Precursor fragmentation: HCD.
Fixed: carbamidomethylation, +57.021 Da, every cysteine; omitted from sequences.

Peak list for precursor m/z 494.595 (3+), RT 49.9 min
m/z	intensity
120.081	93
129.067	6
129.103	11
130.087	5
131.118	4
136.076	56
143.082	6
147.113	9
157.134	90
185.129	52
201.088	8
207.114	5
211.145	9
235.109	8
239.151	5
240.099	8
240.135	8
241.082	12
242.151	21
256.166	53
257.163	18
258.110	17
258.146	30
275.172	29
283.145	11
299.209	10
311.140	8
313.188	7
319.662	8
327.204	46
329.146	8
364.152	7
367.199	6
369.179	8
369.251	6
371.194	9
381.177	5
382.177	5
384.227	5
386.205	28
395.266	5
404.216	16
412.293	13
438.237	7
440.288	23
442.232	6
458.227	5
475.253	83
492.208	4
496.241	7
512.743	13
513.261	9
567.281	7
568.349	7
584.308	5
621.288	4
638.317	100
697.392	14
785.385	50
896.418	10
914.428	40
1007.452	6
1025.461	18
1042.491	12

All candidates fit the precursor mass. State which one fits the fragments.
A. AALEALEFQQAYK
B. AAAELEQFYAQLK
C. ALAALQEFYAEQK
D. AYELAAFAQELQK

Answer: C
Matched b and y ions stand at 3 for A, 2 for B, 15 for C and 4 for D.

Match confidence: 99%
Fragment annotation:
638.317 y5
120.081 Imm-F
157.134 a2
475.253 y4
136.076 Imm-Y
256.166 b3
185.129 b2
785.385 y6
327.204 b4
914.428 y7
258.146 y2-NH3
275.172 y2
386.205 y3-H2O
440.288 b5
242.151 internal LQ
1025.461 y8-NH3
257.163 y2-H2O
258.110 internal QE
404.216 y3
697.392 b7
512.743 y8-H2O(2+)
412.293 a5
1042.491 y8
283.145 internal FY-CO
129.103 y1-H2O
896.418 y7-H2O
299.209 a4
371.194 internal LQE
147.113 y1
319.662 y5(2+)
201.088 internal AE
329.146 internal AEQ
240.099 internal QE-H2O
235.109 internal YA
311.140 internal FY
364.152 internal YAE
568.349 b6
313.188 internal ALQ
143.082 internal AA
369.251 internal LAAL
442.232 internal ALQE
384.227 internal AALQ
130.087 y1-NH3
207.114 internal YA-CO
458.227 y4-NH3
382.177 internal FYA
492.208 internal YAEQ
621.288 y5-NH3